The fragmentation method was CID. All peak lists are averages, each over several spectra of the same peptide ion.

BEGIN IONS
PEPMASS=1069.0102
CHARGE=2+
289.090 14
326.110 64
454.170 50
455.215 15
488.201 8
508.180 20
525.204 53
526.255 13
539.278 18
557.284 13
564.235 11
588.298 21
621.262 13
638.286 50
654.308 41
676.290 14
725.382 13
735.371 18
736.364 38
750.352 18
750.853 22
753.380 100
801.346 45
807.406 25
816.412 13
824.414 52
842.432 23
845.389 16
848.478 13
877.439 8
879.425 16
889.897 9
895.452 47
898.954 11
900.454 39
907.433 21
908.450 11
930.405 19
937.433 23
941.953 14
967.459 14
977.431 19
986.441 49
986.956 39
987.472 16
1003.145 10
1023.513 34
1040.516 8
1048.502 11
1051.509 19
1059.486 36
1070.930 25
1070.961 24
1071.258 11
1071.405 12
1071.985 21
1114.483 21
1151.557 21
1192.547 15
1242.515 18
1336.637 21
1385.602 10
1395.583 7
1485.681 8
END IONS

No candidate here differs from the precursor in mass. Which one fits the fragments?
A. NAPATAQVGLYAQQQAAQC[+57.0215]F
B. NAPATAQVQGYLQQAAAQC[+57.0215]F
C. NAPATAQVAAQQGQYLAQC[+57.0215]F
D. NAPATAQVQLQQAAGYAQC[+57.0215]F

Pick C, NAPATAQVAAQQGQYLAQC[+57.0215]F. Matches among the b and y ions: 7 for A, 7 for B, 17 for C and 7 for D.

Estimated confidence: high, 99%
Annotation:
- internal-QC[+57.0215], 289.09
- y2, 326.11
- y3, 454.17
- b5, 455.22
- y4-NH3, 508.18
- y4, 525.20
- b6, 526.26
- y5-NH3, 621.26
- y5, 638.29
- b7, 654.31
- a8, 725.38
- b8-H2O, 735.37
- b8-NH3, 736.36
- b8, 753.38
- y6, 801.35
- b9, 824.41
- b10-H2O, 877.44
- b10, 895.45
- y8, 986.44
- b11, 1023.51
- y9, 1114.48
- b12, 1151.56
- y10, 1242.52
- b14, 1336.64